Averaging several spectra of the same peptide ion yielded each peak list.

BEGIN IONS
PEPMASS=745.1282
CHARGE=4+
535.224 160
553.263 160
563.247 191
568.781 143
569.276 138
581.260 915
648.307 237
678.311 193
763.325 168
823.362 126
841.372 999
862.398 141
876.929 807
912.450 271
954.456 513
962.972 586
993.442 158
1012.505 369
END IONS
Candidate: EHSNIPYIVTAPLGLHELMVDIMNDR
Confidence: fairly confident, 90%
PTMs: none | Formula: C131H209N35O40S2 | Calculated mass: 2976.4837 Da | Intensity explained: 100%
Fragment ions: 841.372 = b7; 581.260 = b5; 876.929 = y15 2+; 962.972 = y17 2+; 954.456 = b8; 1012.505 = y18 2+; 912.450 = y16 2+; 648.307 = y5; 678.311 = b6; 563.247 = b5-H2O; 763.325 = y6; 535.224 = y4; 553.263 = a5; 993.442 = y8; 568.781 = b10-H2O 2+; 862.398 = y7; 569.276 = b10-NH3 2+; 823.362 = b7-H2O

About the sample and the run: Source organism: Zea mays. The fragments were produced by CID.